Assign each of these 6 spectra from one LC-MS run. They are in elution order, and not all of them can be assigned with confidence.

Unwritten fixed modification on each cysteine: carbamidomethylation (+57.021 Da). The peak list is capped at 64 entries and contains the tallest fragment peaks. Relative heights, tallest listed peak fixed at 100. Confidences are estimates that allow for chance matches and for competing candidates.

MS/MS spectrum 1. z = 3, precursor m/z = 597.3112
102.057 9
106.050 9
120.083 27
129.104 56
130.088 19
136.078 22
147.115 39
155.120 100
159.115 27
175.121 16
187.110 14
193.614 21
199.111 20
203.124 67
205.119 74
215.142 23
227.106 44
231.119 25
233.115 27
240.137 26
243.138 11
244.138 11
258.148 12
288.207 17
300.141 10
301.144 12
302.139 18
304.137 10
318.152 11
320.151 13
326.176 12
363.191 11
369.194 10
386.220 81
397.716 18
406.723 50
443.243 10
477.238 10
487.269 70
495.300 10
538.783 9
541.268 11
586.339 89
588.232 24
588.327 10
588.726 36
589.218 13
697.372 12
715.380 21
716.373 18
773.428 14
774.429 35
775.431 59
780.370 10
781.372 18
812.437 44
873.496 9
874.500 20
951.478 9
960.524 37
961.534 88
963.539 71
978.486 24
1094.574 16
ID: EKVGVM[Oxidation]FGNPEVTPGGR (prob. 90%)
Interpreted peaks:
m/z 586.34: y6
m/z 386.22: y4
m/z 487.27: y5
m/z 406.72: y8++
m/z 812.44: y8
m/z 120.08: imm. F
m/z 240.14: b2-H2O
m/z 978.49: b9
m/z 193.61: y4++
m/z 715.38: y7
m/z 199.11: b4-NH3++
m/z 397.72: y8-H2O++
m/z 175.12: y1
m/z 697.37: y7-H2O
m/z 258.15: b2
m/z 326.18: internal PEV
m/z 244.14: y5++
m/z 304.14: internal GVM[Oxidation]
m/z 369.19: y4-NH3
m/z 495.30: b5-H2O
m/z 102.06: a1

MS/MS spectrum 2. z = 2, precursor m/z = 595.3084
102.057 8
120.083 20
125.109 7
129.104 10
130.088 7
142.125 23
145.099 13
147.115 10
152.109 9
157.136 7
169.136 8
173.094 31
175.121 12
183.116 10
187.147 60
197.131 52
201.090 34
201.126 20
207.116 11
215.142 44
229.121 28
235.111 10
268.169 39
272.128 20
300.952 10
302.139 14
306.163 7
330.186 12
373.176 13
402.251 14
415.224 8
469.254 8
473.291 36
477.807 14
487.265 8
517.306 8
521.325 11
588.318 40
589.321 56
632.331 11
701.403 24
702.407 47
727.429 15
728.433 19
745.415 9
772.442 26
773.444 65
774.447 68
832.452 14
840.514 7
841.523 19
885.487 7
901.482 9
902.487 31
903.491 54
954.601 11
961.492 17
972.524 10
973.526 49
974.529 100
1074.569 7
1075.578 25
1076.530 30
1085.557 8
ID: IDESLDQLEK (prob. 80%) / IDESIDQIEK (prob. 10%)
Interpreted peaks for the first candidate:
m/z 1076.53: y9
m/z 229.12: b2
m/z 201.13: a2
m/z 961.49: y8
m/z 832.45: y7
m/z 632.33: y5
m/z 129.10: y1-H2O
m/z 147.12: y1
m/z 745.42: y6
m/z 102.06: imm. E
m/z 517.31: y4
m/z 130.09: y1-NH3
Probable second peptide in the scan: LTAEAIDAGGIR/2 at m/z 593.83, with y1 175.12, b2 215.14, y4 402.25, b4 415.22, y5 473.29, y6 588.32, y7 701.40, y8 772.44, y9 901.48, y10 972.52

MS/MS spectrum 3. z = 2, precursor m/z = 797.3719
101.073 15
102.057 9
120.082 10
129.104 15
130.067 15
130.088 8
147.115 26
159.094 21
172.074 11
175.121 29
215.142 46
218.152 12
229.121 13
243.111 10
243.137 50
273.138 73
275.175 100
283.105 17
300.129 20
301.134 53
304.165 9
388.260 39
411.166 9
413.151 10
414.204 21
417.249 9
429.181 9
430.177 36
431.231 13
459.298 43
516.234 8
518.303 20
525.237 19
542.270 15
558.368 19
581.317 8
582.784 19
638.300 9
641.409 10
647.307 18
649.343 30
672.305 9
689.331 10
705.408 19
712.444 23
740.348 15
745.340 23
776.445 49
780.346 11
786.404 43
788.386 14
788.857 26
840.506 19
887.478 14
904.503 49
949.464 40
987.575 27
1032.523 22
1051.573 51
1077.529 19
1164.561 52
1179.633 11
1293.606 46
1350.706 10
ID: NWESQYHMTLER (prob. 99%)
Interpreted peaks:
m/z 273.14: a2
m/z 301.13: b2
m/z 1164.56: y9
m/z 1293.61: y10
m/z 786.40: y6
m/z 949.46: y7
m/z 430.18: b3
m/z 649.34: y5
m/z 175.12: y1
m/z 788.86: prec-NH3++
m/z 159.09: imm. W
m/z 518.30: y4
m/z 582.78: y9++
m/z 1077.53: y8
m/z 647.31: y10++
m/z 740.35: y11++
m/z 101.07: imm. Q
m/z 413.15: b3-NH3
m/z 304.17: y2
m/z 102.06: imm. E
m/z 638.30: y10-H2O++
m/z 417.25: y3
Probable second peptide in the scan: LEGNQFQAM[Oxidation]VAIGAK/2 at m/z 796.91, with y1 147.12, y2 218.15, b2 243.14, y3 275.18, y4 388.26, b4 414.20, y5 459.30, y6 558.37, b6 689.33, y7 705.41, y8 776.45, y9 904.50, y10 1051.57, y11 1179.63, y13 1350.71

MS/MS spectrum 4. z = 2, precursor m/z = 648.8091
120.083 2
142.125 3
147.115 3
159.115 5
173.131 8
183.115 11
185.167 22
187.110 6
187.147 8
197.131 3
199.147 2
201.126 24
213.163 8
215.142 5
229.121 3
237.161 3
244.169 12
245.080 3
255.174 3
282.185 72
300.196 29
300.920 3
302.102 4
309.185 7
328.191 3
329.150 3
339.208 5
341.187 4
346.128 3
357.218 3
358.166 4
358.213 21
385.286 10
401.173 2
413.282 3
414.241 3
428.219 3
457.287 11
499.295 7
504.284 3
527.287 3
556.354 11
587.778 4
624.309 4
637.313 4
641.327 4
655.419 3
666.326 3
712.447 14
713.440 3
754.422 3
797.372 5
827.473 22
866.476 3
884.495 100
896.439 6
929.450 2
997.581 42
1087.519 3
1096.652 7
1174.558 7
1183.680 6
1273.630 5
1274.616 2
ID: DGEVVMFENTR (prob. 90%)
Interpreted peaks:
m/z 896.44: y7
m/z 797.37: y6
m/z 302.10: b3
m/z 666.33: y5
m/z 120.08: imm. F
m/z 401.17: b4
Probable second peptide in the scan: LTEDLVVSGTFYDKNDK/3 at m/z 648.67, with y1 147.12, b2 215.14, y4 504.28, y7 929.45, y9 1087.52, y10 1174.56

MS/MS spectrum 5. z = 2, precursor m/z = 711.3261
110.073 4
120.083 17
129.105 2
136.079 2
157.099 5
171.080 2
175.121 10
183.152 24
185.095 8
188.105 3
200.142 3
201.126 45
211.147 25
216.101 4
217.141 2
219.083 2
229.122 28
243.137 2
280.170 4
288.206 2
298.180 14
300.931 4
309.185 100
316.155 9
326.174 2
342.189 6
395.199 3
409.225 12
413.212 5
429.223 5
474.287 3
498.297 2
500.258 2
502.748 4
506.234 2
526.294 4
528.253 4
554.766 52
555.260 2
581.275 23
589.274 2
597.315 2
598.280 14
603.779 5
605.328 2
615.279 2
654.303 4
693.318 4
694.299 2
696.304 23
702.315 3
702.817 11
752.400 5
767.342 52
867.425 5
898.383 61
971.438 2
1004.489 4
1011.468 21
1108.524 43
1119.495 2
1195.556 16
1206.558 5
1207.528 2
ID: NTSDHDFMWIR (prob. 90%)
Interpreted peaks:
m/z 120.08: imm. F
m/z 702.82: prec-NH3++
m/z 175.12: y1
m/z 867.43: y6
m/z 752.40: y5
m/z 603.78: y9++
m/z 1206.56: y9
m/z 1004.49: y7
m/z 502.75: y7++
m/z 110.07: imm. H
m/z 654.30: y10++
m/z 216.10: b2
m/z 702.32: prec-H2O++
m/z 188.11: a2
m/z 474.29: y3
m/z 288.21: y2
m/z 605.33: y4

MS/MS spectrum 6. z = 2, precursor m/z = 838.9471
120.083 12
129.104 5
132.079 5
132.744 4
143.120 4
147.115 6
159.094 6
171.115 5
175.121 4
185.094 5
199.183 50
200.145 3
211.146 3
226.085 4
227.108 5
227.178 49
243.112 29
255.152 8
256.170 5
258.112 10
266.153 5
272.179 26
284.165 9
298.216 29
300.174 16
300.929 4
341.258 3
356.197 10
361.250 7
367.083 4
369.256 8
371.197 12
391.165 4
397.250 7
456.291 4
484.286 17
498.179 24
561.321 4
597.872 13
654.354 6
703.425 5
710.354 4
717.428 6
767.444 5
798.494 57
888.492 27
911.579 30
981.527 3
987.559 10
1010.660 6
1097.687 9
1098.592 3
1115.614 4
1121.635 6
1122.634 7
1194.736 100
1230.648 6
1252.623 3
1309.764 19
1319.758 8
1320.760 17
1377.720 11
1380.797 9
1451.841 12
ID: WLFDQVGNGEAVTLK (prob. 99%)
Interpreted peaks:
m/z 888.49: y9
m/z 272.18: a2
m/z 300.17: b2
m/z 120.08: imm. F
m/z 1377.72: y13
m/z 987.56: y10
m/z 361.25: y3
m/z 1230.65: y12
m/z 147.12: y1
m/z 717.43: y7
m/z 159.09: imm. W
m/z 129.10: y1-H2O
m/z 1115.61: y11
m/z 1098.59: y11-NH3
Probable second peptide in the scan: IIAADPSVLPLNTVVR/2 at m/z 839.50, with y1 175.12, b2 227.18, b3 298.22, b4 369.26, b5 484.29, b8 767.44, y7 798.49, y8 911.58, y10 1097.69, y11 1194.74, y12 1309.76, y13 1380.80, y14 1451.84

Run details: Conditions of this sample: material: bacterial cells; medium: meat simulation medium; time: exponential growth phase. The protein sample was treated with trypsin for digestion. Spectra from Q Exactive HF-X, fragmentation method HCD.